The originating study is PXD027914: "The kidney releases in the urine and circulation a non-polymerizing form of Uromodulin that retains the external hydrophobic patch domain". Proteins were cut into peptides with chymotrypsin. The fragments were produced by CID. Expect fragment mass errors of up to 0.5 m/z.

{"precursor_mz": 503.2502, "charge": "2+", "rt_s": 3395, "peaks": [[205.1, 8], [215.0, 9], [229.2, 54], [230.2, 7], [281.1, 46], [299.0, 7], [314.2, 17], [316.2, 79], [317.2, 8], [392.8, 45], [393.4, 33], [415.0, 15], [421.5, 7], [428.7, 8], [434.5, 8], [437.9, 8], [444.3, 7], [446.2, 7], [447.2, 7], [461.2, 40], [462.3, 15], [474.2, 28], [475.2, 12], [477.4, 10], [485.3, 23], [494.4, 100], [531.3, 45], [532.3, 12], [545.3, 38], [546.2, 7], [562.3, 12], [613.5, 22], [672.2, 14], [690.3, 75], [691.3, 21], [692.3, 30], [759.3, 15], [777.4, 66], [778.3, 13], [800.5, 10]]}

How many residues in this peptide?
Number of residues: 9.

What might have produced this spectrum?
DVVM[Oxidation]TQSPL (prob. 99%)

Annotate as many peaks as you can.
mz,ion
215.0,b2
229.2,y2
314.2,b3
316.2,y3
444.3,y4
461.2,b4
462.3,b4 iso1
494.4,parent-H2O^2
545.3,y5
546.2,y5 iso1
562.3,b5
672.2,b6-H2O
690.3,b6
691.3,b6 iso1
692.3,y6
759.3,b7-H2O
777.4,b7
778.3,b7 iso1

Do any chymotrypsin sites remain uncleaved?
Count: 0.